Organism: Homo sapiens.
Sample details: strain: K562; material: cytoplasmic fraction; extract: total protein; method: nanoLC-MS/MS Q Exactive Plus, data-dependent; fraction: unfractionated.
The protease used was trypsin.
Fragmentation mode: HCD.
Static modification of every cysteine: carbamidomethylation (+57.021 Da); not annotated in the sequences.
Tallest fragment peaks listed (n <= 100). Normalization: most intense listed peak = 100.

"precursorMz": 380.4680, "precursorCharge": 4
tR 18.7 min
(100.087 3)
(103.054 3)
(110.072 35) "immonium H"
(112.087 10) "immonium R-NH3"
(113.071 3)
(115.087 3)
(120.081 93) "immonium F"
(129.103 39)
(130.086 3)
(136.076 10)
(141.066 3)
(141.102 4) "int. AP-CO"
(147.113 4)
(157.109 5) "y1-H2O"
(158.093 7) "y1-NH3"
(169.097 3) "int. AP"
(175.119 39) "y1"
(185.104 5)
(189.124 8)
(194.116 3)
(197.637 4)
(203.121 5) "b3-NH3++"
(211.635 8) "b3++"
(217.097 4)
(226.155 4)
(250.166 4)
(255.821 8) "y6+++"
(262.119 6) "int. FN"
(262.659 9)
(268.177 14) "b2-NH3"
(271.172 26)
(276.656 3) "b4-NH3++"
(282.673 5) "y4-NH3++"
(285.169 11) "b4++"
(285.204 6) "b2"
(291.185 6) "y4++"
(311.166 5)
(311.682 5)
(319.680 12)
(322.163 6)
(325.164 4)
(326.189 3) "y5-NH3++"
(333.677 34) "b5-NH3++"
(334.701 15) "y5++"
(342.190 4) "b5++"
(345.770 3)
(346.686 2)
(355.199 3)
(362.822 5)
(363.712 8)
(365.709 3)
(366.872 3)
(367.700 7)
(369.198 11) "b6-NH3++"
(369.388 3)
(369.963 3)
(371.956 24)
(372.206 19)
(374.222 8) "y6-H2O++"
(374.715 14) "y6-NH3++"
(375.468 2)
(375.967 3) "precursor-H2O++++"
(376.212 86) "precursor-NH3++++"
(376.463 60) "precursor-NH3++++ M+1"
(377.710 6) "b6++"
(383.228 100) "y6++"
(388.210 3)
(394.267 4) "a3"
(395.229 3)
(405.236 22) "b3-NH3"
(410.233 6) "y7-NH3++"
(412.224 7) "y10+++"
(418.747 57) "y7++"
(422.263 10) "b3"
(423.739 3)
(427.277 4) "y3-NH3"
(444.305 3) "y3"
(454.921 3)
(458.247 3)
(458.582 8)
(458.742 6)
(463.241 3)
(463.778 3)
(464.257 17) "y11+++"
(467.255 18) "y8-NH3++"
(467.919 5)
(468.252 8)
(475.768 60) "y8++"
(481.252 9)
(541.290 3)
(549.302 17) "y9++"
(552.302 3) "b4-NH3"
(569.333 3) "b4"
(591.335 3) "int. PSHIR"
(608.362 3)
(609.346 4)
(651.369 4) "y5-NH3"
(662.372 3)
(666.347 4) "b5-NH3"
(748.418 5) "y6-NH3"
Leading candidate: KRHFNAPSHIRR, 99%
Mods: none | Molecular formula: C66H107N27O15 | Calculated mass: 1517.8440 Da | Explained intensity: 72% | Protein: Large ribosomal subunit protein uL24 (RPL26, P61254) | Stretches of unproven order: I10-R11